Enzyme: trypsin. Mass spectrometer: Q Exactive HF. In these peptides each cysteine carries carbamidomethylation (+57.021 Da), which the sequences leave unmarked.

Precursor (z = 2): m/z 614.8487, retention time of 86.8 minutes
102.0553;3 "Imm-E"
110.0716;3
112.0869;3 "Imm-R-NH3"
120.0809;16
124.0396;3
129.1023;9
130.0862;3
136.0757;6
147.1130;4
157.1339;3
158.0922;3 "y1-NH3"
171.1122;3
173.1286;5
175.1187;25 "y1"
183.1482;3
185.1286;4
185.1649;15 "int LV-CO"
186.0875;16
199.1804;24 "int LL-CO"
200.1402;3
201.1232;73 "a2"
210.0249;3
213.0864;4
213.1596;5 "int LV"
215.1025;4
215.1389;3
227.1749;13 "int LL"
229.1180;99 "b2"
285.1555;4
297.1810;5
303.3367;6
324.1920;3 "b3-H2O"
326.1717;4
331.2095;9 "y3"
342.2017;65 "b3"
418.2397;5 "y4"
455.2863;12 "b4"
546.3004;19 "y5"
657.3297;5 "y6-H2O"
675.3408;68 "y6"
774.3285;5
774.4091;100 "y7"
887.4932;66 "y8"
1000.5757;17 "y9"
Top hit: DLLLVEQSGVR
Chance of being right: 99%
Mods: none; Elemental formula: C53H93N15O18; Calculated monoisotopic mass: 1227.6823 Da; Share of listed intensity explained: 84%; Cleavages seen: 8 of 10; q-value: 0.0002; Observed mass: 1227.683 Da; Order not fixed by the main ion series: D1-L2, G9-V10